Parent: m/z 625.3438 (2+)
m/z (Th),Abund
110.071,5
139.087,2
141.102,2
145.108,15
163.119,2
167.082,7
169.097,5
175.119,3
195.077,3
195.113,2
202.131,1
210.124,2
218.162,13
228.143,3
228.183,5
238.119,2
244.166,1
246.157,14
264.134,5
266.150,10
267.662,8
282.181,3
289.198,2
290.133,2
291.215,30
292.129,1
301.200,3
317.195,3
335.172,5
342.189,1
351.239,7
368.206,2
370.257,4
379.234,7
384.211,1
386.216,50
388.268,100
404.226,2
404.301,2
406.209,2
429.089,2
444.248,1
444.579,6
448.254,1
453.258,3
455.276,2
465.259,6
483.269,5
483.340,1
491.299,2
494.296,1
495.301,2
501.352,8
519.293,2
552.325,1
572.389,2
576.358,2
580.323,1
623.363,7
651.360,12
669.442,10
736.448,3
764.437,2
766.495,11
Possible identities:
1. [iTRAQ4plex]-TAS[Phospho]PPALPK[iTRAQ4plex] (99%)
Bond coverage: 8 of 8; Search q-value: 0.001; Protein: PR domain zinc finger protein 2 (PRDM2, Q13029); Protein positions: 641-649; Measured neutral mass: 1248.673 Da; Residues the ladder does not order: none
Fragment annotation:
388.268  y2
386.216  b3-H3PO4
291.215  y1
145.108  cleaved tag
246.157  b1
218.162  a1
651.360  b6-H3PO4
766.495  y6
669.442  y5
266.150  PPA internal
501.352  y3
379.234  PPAL internal
169.097  PA internal
483.269  b4-H3PO4
370.257  y2-H2O
282.181  PAL internal
317.195  b2
195.113  PP internal
572.389  y4
764.437  b7-H3PO4
576.358  precursor-H3PO4++
289.198  a2
141.102  PA-CO internal
483.340  y3-H2O
580.323  b5-H3PO4

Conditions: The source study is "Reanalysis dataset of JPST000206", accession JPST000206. The sample under study is from Homo sapiens. Sample details: strain: HCT116; material: cells; extract: IMAC phosphopeptide enrichment; itraq mix: metastatic clone (116, 117) and non-metastatic parent clone (114, 115). The enzyme used for digestion was trypsin. Acquired on LTQ Orbitrap Velos.